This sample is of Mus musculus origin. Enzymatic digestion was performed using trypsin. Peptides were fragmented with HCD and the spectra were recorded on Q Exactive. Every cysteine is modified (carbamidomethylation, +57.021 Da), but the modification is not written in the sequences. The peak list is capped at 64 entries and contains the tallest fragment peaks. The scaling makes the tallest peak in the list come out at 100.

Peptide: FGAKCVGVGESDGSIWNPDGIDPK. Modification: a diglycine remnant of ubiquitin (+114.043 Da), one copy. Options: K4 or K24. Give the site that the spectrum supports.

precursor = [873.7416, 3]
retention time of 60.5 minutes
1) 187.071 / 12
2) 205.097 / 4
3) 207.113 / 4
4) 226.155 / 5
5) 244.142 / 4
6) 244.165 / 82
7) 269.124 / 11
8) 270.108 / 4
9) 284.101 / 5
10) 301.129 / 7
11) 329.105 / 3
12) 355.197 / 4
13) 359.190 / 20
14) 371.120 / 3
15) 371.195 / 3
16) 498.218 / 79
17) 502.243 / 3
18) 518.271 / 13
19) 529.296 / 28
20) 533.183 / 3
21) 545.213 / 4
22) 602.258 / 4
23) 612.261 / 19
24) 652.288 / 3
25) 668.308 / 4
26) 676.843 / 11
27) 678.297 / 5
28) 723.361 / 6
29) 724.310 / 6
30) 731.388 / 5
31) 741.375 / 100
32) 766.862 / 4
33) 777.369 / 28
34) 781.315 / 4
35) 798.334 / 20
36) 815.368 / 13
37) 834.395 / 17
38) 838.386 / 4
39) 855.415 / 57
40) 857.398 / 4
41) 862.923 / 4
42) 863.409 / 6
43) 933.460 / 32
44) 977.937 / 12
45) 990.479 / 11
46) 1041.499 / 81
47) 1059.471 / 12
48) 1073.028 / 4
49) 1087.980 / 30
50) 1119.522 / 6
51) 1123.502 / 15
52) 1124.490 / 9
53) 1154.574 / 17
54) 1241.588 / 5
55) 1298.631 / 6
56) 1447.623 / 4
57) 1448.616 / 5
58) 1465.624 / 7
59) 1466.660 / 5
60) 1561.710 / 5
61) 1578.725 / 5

Site assignment: K4 (FGAK(gg)CVGVGESDGSIWNPDGIDPK). With the modification on K4 there is a fit to y2 at 244.165, y7 at 741.375 and y9 at 1041.499; with it on K24 there is not.

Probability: 0.99
Marked peaks: int GE at 187.07, b2 at 205.10, y2-H2O at 226.16, y2 at 244.17, int PDG at 270.11, int WN at 301.13, y3 at 359.19, y7 2+ at 371.20, int PDGID at 498.22, int K(gg)CV at 502.24, b4 at 518.27, y5 at 529.30, b12-H2O 2+ at 652.29, b5 at 678.30, y7-H2O at 723.36, b14-H2O 2+ at 724.31, y7 at 741.38, b6 at 777.37, y15 2+ at 815.37, b7 at 834.40, y8-NH3 at 838.39, y8 at 855.42, b8 at 933.46, b9 at 990.48, y9 at 1041.50, b10 at 1119.52, y10 at 1154.57, y12 at 1298.63, b14-H2O at 1447.62, b14-NH3 at 1448.62, b14 at 1465.62, b15-NH3 at 1561.71, b15 at 1578.73